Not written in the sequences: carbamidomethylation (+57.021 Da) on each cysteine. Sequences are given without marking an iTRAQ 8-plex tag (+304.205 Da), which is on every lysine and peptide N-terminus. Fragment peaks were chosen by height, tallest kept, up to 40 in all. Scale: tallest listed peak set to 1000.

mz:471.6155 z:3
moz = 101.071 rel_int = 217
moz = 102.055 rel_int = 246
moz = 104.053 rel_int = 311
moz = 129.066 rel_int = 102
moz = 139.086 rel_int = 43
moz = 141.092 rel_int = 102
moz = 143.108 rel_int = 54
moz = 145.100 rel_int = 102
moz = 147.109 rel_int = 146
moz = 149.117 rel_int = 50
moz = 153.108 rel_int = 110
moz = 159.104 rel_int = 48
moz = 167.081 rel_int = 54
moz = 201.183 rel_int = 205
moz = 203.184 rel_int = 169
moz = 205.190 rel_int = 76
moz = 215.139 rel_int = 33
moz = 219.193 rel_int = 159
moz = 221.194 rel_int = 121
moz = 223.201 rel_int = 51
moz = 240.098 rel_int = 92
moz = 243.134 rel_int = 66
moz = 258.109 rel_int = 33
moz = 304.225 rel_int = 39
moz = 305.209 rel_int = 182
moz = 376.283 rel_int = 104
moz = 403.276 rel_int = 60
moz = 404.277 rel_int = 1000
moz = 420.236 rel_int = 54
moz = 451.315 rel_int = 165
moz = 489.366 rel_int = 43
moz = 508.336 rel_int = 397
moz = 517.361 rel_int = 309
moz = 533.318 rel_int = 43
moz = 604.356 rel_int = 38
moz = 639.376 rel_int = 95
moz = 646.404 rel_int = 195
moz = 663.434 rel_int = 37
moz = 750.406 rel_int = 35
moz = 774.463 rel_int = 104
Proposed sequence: VIEQMGK [high]
PTMs: only the fixed ones | Calculated mass: 1411.8318 Da | Mass error: -5.1 ppm | Backbone bonds with an ion: 6 of 6 | Precursor neutral mass: 1411.825 Da | Residues the ladder does not order: none
What each peak is:
moz = 101.071 rel_int = 217 ann = imm(Q)
moz = 102.055 rel_int = 246 ann = imm(E)
moz = 104.053 rel_int = 311 ann = imm(M)
moz = 129.066 rel_int = 102 ann = n/a
moz = 139.086 rel_int = 43 ann = n/a
moz = 141.092 rel_int = 102 ann = n/a
moz = 143.108 rel_int = 54 ann = n/a
moz = 145.100 rel_int = 102 ann = n/a
moz = 147.109 rel_int = 146 ann = n/a
moz = 149.117 rel_int = 50 ann = n/a
moz = 153.108 rel_int = 110 ann = n/a
moz = 159.104 rel_int = 48 ann = n/a
moz = 167.081 rel_int = 54 ann = n/a
moz = 201.183 rel_int = 205 ann = n/a
moz = 203.184 rel_int = 169 ann = n/a
moz = 205.190 rel_int = 76 ann = n/a
moz = 215.139 rel_int = 33 ann = int. IE-CO
moz = 219.193 rel_int = 159 ann = n/a
moz = 221.194 rel_int = 121 ann = n/a
moz = 223.201 rel_int = 51 ann = n/a
moz = 240.098 rel_int = 92 ann = int. EQ-H2O
moz = 243.134 rel_int = 66 ann = int. IE
moz = 258.109 rel_int = 33 ann = int. EQ
moz = 304.225 rel_int = 39 ann = n/a
moz = 305.209 rel_int = 182 ann = tag ion
moz = 376.283 rel_int = 104 ann = a1
moz = 403.276 rel_int = 60 ann = n/a
moz = 404.277 rel_int = 1000 ann = b1
moz = 420.236 rel_int = 54 ann = n/a
moz = 451.315 rel_int = 165 ann = y1
moz = 489.366 rel_int = 43 ann = a2
moz = 508.336 rel_int = 397 ann = y2
moz = 517.361 rel_int = 309 ann = b2
moz = 533.318 rel_int = 43 ann = n/a
moz = 604.356 rel_int = 38 ann = n/a
moz = 639.376 rel_int = 95 ann = y3
moz = 646.404 rel_int = 195 ann = b3
moz = 663.434 rel_int = 37 ann = n/a
moz = 750.406 rel_int = 35 ann = y4-NH3
moz = 774.463 rel_int = 104 ann = b4

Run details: Organism: Capra hircus. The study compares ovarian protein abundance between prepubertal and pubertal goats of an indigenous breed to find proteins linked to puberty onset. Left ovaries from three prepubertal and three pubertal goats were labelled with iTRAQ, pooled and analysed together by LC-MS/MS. Recorded for this sample: strain: Anhui white goat; material: ovary; itraq mix: prepubertal and pubertal ovaries. Protease used: trypsin. Source instrument: Q Exactive HF.